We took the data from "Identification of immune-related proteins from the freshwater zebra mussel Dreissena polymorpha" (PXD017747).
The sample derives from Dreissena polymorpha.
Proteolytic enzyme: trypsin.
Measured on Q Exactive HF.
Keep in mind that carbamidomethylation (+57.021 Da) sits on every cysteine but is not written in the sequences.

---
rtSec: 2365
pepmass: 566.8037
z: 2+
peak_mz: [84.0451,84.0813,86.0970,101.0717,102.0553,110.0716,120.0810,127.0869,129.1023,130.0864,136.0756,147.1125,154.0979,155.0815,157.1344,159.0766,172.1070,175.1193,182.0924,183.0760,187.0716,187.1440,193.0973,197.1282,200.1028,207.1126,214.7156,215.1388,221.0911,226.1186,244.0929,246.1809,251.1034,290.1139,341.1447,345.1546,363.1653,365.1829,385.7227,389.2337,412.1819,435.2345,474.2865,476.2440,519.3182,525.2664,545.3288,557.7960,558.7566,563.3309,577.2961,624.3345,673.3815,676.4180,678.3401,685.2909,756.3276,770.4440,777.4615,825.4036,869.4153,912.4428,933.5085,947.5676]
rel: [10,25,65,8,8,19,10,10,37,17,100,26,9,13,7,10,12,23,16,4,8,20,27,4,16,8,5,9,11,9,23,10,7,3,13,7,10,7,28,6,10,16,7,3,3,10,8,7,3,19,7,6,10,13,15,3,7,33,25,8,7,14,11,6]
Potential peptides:
1) QAYPQDALVK | 99%
Modifications: none
Calculated monoisotopic mass: 1131.5924 Da
Error: +0.4 ppm
Matched intensity: 58%
Protein match: Cation-transporting P-type ATPase N-terminal domain-containing protein (DPMN_121501, A0A9D4JTL6)
Taxon: Dreissena polymorpha
Residues the ladder does not order: Q1-A2, D6-L8
Fragment annotation:
Q-NH3 immonium 84.0451
K-NH3 immonium 84.0813
L/I immonium 86.0970
a1 101.0717
y1-H2O 129.1023
y1-NH3 130.0864
Y immonium 136.0756
y1 147.1125
a2 172.1070
b2-H2O 182.0924
b2-NH3 183.0760
b2 200.1028
internal PQ 226.1186
y2 246.1809
internal PQD 341.1447
b3-H2O 345.1546
b3 363.1653
y7++ 385.7227
internal PQDA 412.1819
internal PQDAL 525.2664
y5 545.3288
parent-H2O++ 557.7960
internal PQDALV 624.3345
y6 673.3815
b6-H2O 685.2909
b7-H2O 756.3276
y7 770.4440
b8-H2O 869.4153
y8 933.5085
Likely also present: DAGLTIKPYR [z=2] - y1 175.1193, b2 187.0716, b3 244.0929, y3 435.2345, y4 563.3309, y5 676.4180, y6 777.4615, y8 947.5676